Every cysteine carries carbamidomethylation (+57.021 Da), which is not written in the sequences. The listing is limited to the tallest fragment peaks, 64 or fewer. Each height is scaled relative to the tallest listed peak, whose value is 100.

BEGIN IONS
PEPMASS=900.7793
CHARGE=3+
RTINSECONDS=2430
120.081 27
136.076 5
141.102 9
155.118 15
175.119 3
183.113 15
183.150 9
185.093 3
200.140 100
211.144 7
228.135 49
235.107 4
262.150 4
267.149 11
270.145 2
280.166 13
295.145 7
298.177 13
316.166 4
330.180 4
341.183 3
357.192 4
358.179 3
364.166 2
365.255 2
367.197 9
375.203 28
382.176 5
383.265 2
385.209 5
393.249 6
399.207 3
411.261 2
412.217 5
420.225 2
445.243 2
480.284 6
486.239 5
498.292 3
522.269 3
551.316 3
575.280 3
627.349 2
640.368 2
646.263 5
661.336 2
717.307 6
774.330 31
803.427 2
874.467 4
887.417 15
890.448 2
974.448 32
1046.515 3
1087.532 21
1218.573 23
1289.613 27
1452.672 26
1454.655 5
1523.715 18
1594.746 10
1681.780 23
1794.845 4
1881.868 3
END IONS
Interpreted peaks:
175.119: y1
262.150: y2
399.207: y3
486.239: y4
646.263: y5
717.307: y6
774.330: y7
887.417: y8
974.448: y9
1087.532: y10
1218.573: y11
1289.613: y12
1452.672: y13
1523.715: y14
1594.746: y15
1681.780: y16
1794.845: y17
1881.868: y18
1046.515: y20^2
228.135: b2
375.203: b3
522.269: b4
235.107: y4-17^2
357.192: b3-18
358.179: b3-17
200.140: a2
183.150: internal PL-28
185.093: internal SP
211.144: internal PL
267.149: internal FF-28
280.166: internal SPL-18
295.145: internal FF
298.177: internal SPL
316.166: internal AML
364.166: internal FFS-18
382.176: internal FFS
385.209: internal SPLS
411.261: internal PLSI
445.243: internal FSPL
498.292: internal PLSIS
120.081: F immonium
136.076: Y immonium
Best hit: NIFFSPLSISAAYAMLSLGACSHSR
Match confidence: near certain, 99%
Elemental formula: C120H186N32O35S2 | Precursor error: -1.4 ppm | Share of listed intensity explained: 84% | Cleavages seen: 22 of 24 | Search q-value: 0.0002 | Protein's organism: Homo sapiens | Measured neutral mass: 2699.316 Da | Order not fixed by the main ion series: N1-I2, P6-L7

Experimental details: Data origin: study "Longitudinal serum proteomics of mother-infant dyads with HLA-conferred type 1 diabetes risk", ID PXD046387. The biological material was derived from Homo sapiens. Experimental condition: material: serum; clinical group: HLA-conferred type 1 diabetes risk. The peptides come from proteins digested with trypsin. The peptide ions were fragmented by HCD; the mass spectrometer was Q Exactive HF.